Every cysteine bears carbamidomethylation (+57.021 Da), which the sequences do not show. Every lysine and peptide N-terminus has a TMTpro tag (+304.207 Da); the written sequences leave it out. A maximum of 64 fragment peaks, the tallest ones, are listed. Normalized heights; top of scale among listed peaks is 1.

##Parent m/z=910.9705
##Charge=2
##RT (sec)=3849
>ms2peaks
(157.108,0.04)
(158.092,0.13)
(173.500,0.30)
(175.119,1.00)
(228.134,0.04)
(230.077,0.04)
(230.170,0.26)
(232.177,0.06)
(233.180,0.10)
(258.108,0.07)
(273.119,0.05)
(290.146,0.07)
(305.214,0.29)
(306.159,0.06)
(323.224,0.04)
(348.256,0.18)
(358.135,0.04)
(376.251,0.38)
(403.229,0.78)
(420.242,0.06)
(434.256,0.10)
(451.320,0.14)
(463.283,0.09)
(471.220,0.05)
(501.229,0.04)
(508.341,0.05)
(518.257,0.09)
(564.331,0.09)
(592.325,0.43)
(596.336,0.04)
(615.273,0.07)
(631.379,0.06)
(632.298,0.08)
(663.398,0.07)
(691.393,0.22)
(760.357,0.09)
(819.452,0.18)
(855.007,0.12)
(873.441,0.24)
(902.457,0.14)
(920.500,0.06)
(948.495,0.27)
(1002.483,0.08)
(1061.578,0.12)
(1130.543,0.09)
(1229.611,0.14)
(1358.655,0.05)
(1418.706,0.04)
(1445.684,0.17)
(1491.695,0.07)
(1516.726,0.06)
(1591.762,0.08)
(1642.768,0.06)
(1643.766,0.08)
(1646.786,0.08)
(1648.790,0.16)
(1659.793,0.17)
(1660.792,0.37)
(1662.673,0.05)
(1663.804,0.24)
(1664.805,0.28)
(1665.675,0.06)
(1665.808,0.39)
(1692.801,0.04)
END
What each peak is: 175.119: y1 +R, 290.146: y2 +D, 403.229: y3 +L, 518.257: y4 +D, 632.298: y5 +N, 760.357: y6 +Q, 873.441: y7 +L, 1002.483: y8 +E, 1130.543: y9 +Q, 1229.611: y10 +V, 1358.655: y11 +E, 1445.684: y12 +S, 376.251: b1 +A, 463.283: b2 +S, 592.325: b3 +E, 691.393: b4 +V, 819.452: b5 +Q, 948.495: b6 +E, 1061.578: b7 +L, 1418.706: b10 +QND, 157.108: y1-18, 158.092: y1-17, 273.119: y2-17, 501.229: y4-17, 615.273: y5-17, 348.256: a1, 564.331: a3, 663.398: a4, 920.500: a6, 902.457: prec-17^2, 228.134: int VQ, 230.077: int ND, 258.108: int QE, 358.135: int QND, 471.220: int LQND, 305.214: whole tag
ID: ASEVQELQNDLDR
Reliability: high, 99%
Competing matches: none in contention
Mods: only the fixed ones; Calculated mass: 1819.9237 Da; Cleavages seen: 12 of 12; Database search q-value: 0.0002; From protein: Epidermal growth factor receptor substrate 15-like 1 (Eps15l1, A0A8I6A726); Protein positions: 418-430; Species: Rattus norvegicus; Order not fixed by the main ion series: none

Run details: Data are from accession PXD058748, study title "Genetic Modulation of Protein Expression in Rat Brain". Origin (species): Rattus norvegicus. Experimental condition: material: whole brain. The proteins underwent trypsin digestion. The mass spectrometer used was Orbitrap Fusion, with HCD as the fragmentation method.